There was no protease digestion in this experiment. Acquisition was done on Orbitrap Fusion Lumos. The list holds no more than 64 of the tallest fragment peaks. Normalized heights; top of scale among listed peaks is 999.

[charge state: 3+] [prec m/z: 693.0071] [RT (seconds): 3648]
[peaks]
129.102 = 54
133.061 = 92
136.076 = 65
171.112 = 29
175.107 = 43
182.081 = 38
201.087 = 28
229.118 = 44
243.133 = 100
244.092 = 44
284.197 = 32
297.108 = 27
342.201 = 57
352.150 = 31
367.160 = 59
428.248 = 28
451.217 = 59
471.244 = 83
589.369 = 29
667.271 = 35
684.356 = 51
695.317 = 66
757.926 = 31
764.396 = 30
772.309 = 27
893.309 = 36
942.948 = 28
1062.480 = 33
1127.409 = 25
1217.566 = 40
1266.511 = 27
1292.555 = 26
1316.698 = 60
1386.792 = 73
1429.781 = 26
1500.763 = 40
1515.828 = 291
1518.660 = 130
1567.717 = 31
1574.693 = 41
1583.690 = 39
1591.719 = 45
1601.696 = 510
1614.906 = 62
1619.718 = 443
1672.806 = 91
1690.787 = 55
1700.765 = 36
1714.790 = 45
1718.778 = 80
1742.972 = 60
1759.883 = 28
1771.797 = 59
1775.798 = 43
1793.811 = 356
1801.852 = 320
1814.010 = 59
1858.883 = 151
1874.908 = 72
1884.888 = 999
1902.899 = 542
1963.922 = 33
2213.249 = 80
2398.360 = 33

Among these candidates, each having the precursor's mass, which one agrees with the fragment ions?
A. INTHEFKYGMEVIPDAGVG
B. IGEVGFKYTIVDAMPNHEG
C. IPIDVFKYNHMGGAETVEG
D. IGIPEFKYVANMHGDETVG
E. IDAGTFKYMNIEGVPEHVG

D.

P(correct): 99%
Fragment assignments: 136.076 immonium Y, 171.112 b2, 175.107 y2, 284.197 b3, 764.396 internal PEFKYV, 942.948 b17-H2O(2+), 1292.555 y12, 1500.763 b13, 1567.717 y14, 1672.806 b15, 1775.798 y16-H2O, 1793.811 y16, 1801.852 b16, 1874.908 a17, 1884.888 b17-H2O, 1902.899 b17, 1963.922 y18